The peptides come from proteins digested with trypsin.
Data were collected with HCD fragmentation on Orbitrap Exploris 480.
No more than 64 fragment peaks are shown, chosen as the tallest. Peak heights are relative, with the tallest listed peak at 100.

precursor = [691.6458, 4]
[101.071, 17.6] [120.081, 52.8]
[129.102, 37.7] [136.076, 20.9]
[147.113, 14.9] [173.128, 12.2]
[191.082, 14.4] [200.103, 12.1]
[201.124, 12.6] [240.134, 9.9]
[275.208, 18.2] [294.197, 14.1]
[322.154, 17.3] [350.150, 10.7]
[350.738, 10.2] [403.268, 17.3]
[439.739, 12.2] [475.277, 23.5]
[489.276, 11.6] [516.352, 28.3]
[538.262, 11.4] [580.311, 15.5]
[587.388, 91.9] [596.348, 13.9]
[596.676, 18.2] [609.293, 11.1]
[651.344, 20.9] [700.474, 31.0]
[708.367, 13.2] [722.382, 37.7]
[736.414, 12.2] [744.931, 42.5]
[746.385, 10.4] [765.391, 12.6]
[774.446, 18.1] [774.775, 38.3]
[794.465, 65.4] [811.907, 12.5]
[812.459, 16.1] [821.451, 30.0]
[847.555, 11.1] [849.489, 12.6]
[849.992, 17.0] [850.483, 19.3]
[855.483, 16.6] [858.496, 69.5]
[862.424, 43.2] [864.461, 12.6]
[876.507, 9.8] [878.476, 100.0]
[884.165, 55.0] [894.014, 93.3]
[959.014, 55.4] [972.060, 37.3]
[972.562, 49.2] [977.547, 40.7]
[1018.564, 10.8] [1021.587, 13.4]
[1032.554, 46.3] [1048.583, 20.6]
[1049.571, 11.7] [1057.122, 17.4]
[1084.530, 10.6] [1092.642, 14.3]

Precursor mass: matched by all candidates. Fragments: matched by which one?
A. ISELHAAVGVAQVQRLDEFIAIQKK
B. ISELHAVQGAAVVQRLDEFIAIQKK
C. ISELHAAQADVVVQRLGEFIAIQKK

A (ISELHAAVGVAQVQRLDEFIAIQKK). b and y ion matches: 31 for A, 22 for B and 20 for C.

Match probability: 99%
Marked peaks:
147.113  y1
275.208  y2
403.268  y3
516.352  y4
587.388  y5
294.197  y5^2
700.474  y6
350.738  y6^2
744.931  y12^2
794.465  y13^2
858.496  y14^2
894.014  y15^2
596.348  y15^3
972.060  y17^2
1021.587  y18^2
1057.122  y19^2
1092.642  y20^2
774.446  y21^3
884.165  y24^3
201.124  b2
580.311  b5
651.344  b6
722.382  b7
821.451  b8
878.476  b9
439.739  b9^2
977.547  b10
489.276  b10^2
1048.583  b11
959.014  b18^2
1032.554  b19^2
129.102  y1-H2O
736.414  y12-NH3^2
849.489  y14-H2O^2
849.992  y14-NH3^2
173.128  a2
850.483  a9
200.103  internal AQ
101.071  Imm-Q
120.081  Imm-F
774.775  y21^3 isotope
972.562  y17^2 isotope